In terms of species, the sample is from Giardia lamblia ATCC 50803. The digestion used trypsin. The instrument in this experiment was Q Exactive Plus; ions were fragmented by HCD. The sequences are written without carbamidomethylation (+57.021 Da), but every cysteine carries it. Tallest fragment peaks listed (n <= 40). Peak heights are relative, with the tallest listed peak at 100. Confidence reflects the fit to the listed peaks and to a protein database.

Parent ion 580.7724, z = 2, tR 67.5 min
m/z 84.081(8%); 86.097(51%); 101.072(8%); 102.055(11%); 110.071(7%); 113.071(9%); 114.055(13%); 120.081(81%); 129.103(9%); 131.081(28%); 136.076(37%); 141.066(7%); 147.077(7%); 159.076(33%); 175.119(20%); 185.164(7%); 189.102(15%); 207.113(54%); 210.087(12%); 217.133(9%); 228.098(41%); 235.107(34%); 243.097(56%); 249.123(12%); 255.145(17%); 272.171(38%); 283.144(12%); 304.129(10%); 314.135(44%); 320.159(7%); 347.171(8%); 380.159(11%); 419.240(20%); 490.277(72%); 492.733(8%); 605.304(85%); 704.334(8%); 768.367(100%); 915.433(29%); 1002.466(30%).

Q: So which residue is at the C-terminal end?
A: R (arginine).

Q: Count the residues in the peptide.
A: Residues: 10.

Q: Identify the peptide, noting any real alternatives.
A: ASSFYDAFPR (99%)

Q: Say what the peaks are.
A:
  175.119 y1
  272.171 y2
  419.240 y3
  490.277 y4
  605.304 y5
  768.367 y6
  915.433 y7
  1002.466 y8
  159.076 b2
  255.145 y2-NH3
  492.733 y8-H2O 2+
  141.066 b2-H2O
  228.098 b3-H2O
  131.081 a2
  207.113 internal-SF-CO
  235.107 internal-SF
  120.081 imm. F
  136.076 imm. Y

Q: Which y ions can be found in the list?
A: y1, y2, y3, y4, y5, y6, y7 and y8.

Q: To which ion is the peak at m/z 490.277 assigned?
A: m/z 490.277 represents y4, namely the last 4 residues (AFPR), charge 1+.